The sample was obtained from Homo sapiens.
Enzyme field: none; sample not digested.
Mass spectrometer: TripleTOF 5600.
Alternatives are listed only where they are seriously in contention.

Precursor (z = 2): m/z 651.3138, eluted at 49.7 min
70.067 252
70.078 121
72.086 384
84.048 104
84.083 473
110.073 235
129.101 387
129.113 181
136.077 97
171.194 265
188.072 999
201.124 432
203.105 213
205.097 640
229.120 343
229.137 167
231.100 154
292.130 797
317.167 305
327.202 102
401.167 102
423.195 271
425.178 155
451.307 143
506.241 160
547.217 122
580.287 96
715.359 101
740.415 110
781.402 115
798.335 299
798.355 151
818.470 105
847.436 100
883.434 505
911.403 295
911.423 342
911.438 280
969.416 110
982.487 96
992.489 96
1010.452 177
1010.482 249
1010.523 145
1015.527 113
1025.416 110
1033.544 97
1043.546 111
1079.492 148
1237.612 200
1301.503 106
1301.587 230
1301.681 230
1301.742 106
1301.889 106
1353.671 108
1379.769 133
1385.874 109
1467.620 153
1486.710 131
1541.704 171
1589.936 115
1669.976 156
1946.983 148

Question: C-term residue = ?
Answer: Tryptophan, W.

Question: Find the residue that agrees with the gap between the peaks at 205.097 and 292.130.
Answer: Subtraction gives 87.033, which matches the residue mass of serine (S) (87.032).

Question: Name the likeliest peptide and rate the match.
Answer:
- VELM[+15.9949]DHGIVSW (prob. 0.99)

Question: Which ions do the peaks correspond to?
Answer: 110.073 Imm-H | 201.124 a2 | 205.097 y1 | 229.120 b2 | 292.130 y2 | 798.355 b7 | 847.436 b8-CH4SO | 883.434 a8 | 911.423 b8 | 992.489 b9-H2O | 1010.482 b9

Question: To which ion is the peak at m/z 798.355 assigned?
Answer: The peak at m/z 798.355 belongs to b7, i.e. the first 7 residues (VELMDHG), charge 1+.

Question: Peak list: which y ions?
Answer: y1 and y2.

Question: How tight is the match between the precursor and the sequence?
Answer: Calculated m/z: 651.3134; error: +0.7 ppm.